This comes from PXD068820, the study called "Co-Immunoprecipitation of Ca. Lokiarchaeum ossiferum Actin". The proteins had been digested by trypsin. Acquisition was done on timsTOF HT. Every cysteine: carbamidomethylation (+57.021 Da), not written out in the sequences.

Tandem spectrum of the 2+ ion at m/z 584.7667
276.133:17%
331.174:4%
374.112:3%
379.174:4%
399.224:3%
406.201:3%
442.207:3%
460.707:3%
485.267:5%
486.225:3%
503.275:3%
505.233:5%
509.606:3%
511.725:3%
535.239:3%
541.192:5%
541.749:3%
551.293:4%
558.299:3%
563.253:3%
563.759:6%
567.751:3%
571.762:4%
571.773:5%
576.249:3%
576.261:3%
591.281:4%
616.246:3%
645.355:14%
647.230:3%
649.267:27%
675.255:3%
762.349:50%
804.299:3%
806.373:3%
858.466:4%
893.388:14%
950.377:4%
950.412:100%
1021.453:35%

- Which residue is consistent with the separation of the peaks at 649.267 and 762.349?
  They sit 113.082 apart, and that matches leucine or isoleucine (L/I) (residue mass 113.084).

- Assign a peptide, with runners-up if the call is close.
  #1 FAGMIDEEEK | confident, 99%

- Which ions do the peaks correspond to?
  - b3, 276.133
- precursor-NH3++, 576.249
- y5, 649.267
- y6, 762.349
- b8, 893.388
- y8, 950.412
- y9, 1021.453